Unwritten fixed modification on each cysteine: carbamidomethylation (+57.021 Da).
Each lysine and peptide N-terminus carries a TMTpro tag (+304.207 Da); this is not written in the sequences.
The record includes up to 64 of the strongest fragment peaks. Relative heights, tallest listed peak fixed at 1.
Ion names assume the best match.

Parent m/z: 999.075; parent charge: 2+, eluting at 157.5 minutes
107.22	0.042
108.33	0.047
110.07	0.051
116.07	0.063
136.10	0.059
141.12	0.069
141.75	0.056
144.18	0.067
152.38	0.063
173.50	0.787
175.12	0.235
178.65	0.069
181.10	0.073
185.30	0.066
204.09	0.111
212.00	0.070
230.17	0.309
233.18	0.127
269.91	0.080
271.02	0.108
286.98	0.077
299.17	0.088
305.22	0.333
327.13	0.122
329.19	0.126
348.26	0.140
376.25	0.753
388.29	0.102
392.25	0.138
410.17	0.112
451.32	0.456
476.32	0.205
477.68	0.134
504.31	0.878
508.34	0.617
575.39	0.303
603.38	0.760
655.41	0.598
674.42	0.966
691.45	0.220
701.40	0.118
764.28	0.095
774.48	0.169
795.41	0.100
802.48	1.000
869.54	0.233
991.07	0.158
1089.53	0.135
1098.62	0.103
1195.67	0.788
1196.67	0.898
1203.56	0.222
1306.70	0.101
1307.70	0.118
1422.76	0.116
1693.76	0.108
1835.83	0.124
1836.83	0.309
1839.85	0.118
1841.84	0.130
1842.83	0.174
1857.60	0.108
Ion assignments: 451.32: y1, 508.34: y2, 655.41: y3, 869.54: y5, 1098.62: y8, 1195.67: y9, 376.25: b1, 504.31: b2, 603.38: b3, 674.42: b4, 802.48: b5, 1306.70: y10-NH3, 348.26: a1, 476.32: a2, 575.39: a3, 774.48: a5, 299.17: internal-QVA, 327.13: internal-PGGD, 305.22: whole tag, 1196.67: y9+i, 1307.70: y10-NH3+i
Putative peptide: AQVAQPGGDTIFGK
Estimated probability: 99%
Molecular formula: C77[13C]14H147N19[15N]4O26; Monoisotopic mass: 1996.1239 Da; Matched intensity: 64%; Cleavages seen: 10 of 13; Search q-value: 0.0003; Protein: Adenosine 5'-monophosphoramidase HINT1 (Hint1, P70349); Position in protein: 8-21; Species: Mus musculus; Measured neutral mass: 1996.135 Da; Residues whose order the peaks leave open: G7-D9, T10-I11

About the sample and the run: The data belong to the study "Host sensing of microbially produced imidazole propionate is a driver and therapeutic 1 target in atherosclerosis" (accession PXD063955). The analysed material came from Mus musculus. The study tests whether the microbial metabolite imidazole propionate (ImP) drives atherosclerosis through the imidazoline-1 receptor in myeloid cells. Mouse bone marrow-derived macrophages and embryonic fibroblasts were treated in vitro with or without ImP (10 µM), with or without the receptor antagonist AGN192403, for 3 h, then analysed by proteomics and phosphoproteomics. Proteolysis was carried out with trypsin. Instrument: Orbitrap Fusion (fragmentation by HCD).